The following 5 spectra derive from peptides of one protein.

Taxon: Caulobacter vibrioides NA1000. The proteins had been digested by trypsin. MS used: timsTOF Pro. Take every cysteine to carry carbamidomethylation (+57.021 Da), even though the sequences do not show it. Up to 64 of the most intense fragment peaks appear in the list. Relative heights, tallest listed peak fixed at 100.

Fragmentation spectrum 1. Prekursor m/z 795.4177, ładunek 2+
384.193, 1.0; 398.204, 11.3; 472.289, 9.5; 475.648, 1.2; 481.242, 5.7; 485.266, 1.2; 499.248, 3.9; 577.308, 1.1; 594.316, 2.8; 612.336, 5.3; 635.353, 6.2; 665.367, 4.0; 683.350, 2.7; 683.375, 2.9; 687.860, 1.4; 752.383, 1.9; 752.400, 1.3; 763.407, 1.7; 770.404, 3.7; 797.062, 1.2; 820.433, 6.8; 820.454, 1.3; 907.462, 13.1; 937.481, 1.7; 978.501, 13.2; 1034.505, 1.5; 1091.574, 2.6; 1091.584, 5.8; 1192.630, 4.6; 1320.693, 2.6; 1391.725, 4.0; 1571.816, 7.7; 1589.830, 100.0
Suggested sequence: PTAQTIASGQYPLSR
Match confidence: 99%
Peak identities:
398.20 → b4
472.29 → y4
481.24 → b5-H2O
499.25 → b5
612.34 → b6
635.35 → y5
665.37 → b7-H2O
683.38 → b7
687.86 → y13-NH3++
752.40 → b8-H2O
763.41 → y6
770.40 → b8
820.43 → y7
907.46 → y8
937.48 → b10-H2O
978.50 → y9
1091.58 → y10
1192.63 → y11
1320.69 → y12
1391.73 → y13
1589.83 → p

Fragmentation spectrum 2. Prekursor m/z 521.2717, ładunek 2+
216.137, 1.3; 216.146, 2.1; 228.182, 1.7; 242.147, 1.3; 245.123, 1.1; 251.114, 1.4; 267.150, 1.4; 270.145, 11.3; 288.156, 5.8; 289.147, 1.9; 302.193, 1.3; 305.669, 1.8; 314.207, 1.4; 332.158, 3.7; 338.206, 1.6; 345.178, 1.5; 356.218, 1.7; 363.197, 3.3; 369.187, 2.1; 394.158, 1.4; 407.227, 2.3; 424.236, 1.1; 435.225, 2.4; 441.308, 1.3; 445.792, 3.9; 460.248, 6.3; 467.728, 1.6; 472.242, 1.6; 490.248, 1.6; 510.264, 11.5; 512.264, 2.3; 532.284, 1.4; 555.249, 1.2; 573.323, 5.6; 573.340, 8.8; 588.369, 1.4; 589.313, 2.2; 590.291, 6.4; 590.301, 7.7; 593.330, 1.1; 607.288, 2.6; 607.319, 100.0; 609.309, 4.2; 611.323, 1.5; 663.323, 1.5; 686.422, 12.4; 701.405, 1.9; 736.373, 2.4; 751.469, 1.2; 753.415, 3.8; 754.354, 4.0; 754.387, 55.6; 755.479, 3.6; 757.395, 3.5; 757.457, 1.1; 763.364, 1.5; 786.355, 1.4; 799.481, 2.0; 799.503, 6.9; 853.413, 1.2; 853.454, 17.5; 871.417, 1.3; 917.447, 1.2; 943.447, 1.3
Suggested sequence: STVFPFSTR
Match confidence: 99%
Peak identities:
270.15 → b3-H2O
288.16 → b3
332.16 → int. PFS
363.20 → y3
369.19 → y6-NH3++
407.23 → a4
435.23 → b4
510.26 → y4
512.26 → p-H2O++
532.28 → b5
589.31 → y5-H2O
590.29 → y5-NH3
607.32 → y5
736.37 → y6-H2O
754.39 → y6
853.45 → y7

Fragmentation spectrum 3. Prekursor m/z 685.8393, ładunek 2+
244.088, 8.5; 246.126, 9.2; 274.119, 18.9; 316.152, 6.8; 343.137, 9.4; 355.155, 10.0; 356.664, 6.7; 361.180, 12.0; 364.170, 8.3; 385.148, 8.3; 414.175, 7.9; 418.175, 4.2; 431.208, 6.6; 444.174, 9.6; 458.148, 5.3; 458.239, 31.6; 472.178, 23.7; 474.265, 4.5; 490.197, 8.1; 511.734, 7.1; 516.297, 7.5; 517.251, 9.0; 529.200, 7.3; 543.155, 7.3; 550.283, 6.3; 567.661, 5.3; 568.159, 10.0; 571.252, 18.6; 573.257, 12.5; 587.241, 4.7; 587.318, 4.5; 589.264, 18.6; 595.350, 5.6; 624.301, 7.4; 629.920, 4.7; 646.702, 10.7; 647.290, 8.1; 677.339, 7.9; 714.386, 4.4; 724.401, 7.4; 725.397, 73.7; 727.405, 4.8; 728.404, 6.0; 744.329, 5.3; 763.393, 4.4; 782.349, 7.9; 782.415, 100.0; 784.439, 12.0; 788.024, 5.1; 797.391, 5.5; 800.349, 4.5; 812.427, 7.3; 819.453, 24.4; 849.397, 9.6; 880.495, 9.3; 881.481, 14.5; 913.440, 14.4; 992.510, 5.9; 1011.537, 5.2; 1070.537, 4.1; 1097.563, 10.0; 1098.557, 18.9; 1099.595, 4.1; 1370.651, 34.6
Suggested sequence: SWSEVGPGLPN[Deamidated]AR
Match confidence: 90%
Peak identities:
246.13 → a2
274.12 → b2
316.15 → int. SEV
343.14 → b3-H2O
361.18 → y3
458.24 → y4
472.18 → b4-H2O
490.20 → b4
571.25 → b5-H2O
589.26 → b5
677.34 → p-NH3++
725.40 → y7
782.35 → b8-H2O
782.42 → y8
800.35 → b8
881.48 → y9
913.44 → b9
992.51 → y10-H2O
1097.56 → y11

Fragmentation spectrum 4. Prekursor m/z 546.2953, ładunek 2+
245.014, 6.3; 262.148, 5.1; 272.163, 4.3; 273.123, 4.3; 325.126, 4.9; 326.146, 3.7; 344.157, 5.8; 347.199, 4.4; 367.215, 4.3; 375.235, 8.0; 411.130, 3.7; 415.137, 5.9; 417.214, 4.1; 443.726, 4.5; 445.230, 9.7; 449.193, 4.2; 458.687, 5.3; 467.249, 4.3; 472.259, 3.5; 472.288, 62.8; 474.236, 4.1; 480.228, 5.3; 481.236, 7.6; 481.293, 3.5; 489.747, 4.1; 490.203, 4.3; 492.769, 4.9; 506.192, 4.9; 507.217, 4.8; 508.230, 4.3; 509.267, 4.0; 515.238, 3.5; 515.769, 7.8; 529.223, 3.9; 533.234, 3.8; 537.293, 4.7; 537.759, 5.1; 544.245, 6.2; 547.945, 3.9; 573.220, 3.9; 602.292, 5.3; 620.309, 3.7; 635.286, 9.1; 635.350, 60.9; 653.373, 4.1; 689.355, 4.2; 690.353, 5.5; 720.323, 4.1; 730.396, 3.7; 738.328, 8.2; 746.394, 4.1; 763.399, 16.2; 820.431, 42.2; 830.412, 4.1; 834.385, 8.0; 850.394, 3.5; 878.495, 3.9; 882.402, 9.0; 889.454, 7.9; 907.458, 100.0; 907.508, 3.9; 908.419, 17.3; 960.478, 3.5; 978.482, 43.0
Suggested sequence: IASGQYPLSR
Match confidence: 99%
Peak identities:
262.15 → y2
272.16 → b3
344.16 → int. ASGQ
375.24 → y3
445.23 → y8-H2O++
472.29 → y4
481.24 → y9-NH3++
489.75 → y9++
537.29 → p-H2O++
602.29 → b6-H2O
620.31 → b6
635.35 → y5
746.39 → y6-NH3
763.40 → y6
820.43 → y7
889.45 → y8-H2O
907.46 → y8
960.48 → y9-H2O
978.48 → y9

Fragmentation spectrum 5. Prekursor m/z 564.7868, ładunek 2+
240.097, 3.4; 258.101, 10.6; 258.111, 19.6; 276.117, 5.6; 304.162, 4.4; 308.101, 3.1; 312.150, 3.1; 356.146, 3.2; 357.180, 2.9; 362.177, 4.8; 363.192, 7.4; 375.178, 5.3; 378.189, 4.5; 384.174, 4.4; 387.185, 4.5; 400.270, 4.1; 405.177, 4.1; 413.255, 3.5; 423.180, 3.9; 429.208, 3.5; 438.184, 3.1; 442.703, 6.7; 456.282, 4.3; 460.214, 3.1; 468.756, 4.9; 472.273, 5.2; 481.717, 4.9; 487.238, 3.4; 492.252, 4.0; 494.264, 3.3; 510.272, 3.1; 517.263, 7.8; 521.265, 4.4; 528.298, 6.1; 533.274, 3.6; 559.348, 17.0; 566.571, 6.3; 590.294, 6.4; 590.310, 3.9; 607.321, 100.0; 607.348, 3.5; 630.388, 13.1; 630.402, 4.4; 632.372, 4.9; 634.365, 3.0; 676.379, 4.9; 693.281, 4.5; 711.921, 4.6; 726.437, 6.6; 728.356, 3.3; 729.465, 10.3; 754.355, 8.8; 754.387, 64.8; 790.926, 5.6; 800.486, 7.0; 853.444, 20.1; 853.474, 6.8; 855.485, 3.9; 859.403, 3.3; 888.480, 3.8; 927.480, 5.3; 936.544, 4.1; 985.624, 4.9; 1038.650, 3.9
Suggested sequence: SSTVFPFSTR
Match confidence: 99%
Peak identities:
258.11 → b3-H2O
276.12 → b3
304.16 → y5++
357.18 → b4-H2O
363.19 → y3
375.18 → b4
468.76 → y8-H2O++
492.25 → y4-H2O
510.27 → y4
521.27 → y9++
590.29 → y5-NH3
607.32 → y5
754.39 → y6
853.44 → y7

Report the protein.
Phosphate-binding protein (CCNA_01583, A0A0H3C9T4).

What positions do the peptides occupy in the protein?
SSTVFPFSTR (32-41), STVFPFSTR (33-41), SWSEVGPGLPNAR (152-164), PTAQTIASGQYPLSR (265-279), IASGQYPLSR (270-279).

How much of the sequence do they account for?
38 of 346 amino acid residues (11%).